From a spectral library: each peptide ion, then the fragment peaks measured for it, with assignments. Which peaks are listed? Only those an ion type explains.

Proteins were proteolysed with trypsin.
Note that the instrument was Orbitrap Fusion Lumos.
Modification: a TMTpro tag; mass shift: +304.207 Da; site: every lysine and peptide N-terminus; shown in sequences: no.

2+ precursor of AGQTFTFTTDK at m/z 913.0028
305.215 292 intact tag
348.257 143 a(1)+
376.252 519 b(1)+
433.272 222 b(2)+
451.319 999 y(1)+
533.337 182 a(3)+
561.331 388 b(3)+
566.346 163 y(2)+
662.377 336 b(4)+
667.395 337 y(3)+
768.440 396 y(4)+
781.451 138 a(5)+
791.439 129 b(5)-H2O+
809.443 424 b(5)+
892.488 109 b(6)-H2O+
904.000 226 p-H2O++
910.497 317 b(6)+
915.509 263 y(5)+
1016.558 395 y(6)+
1039.549 125 b(7)-H2O+
1057.566 111 b(7)+
1058.563 116 b(7)+ 13C
1158.615 253 b(8)+
1163.617 171 y(7)+
1264.678 252 y(8)+
1374.690 548 b(10)+
ID confidence: 0.99

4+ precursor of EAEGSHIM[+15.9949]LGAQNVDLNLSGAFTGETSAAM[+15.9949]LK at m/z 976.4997
451.318 999 y(1)+
458.227 126 b(6)++
564.401 663 y(2)+
588.288 398 b(8)++
673.338 300 b(10)++
711.438 318 y(3)+
772.889 377 b(12)++
782.475 334 y(4)+
829.910 678 b(13)++
853.515 189 y(5)+
879.443 286 b(14)++
915.450 182 b(6)+
936.956 886 b(15)++
993.501 336 b(16)++
1050.520 280 b(17)++
1051.025 516 b(17)++ 13C
1107.061 303 b(18)++
1227.652 171 y(9)+
ID confidence: 0.99

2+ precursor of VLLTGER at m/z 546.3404
158.092 210 y(1)-NH3+
175.119 999 y(1)+
287.134 71 y(2)-NH3+
288.118 87 TGE internal
305.215 239 intact tag
344.156 213 y(3)-NH3+
361.183 194 y(3)+
376.289 249 a(1)+
404.283 830 b(1)+
445.204 272 y(4)-NH3+
462.230 167 y(4)+
517.367 995 b(2)+
537.335 243 p-H2O++
558.286 114 y(5)-NH3+
575.313 184 y(5)+
602.455 86 a(3)+
630.451 619 b(3)+
671.371 109 y(6)-NH3+
688.398 490 y(6)+
731.502 238 b(4)+
770.509 72 b(5)-H2O+
788.521 260 b(5)+
889.563 81 a(6)+
917.564 278 b(6)+
ID confidence: 0.99

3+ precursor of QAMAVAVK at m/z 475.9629
305.215 101 intact tag
433.273 204 b(1)+
451.320 799 y(1)+
504.310 739 b(2)+
550.389 439 y(2)+
607.356 68 a(3)+
621.425 387 y(3)+
635.351 636 b(3)+
678.393 70 a(4)+
706.388 999 b(4)+
720.497 46 y(4)+
777.461 19 a(5)+
791.532 17 y(5)+
805.456 142 b(5)+
876.493 60 b(6)+
ID confidence: 0.99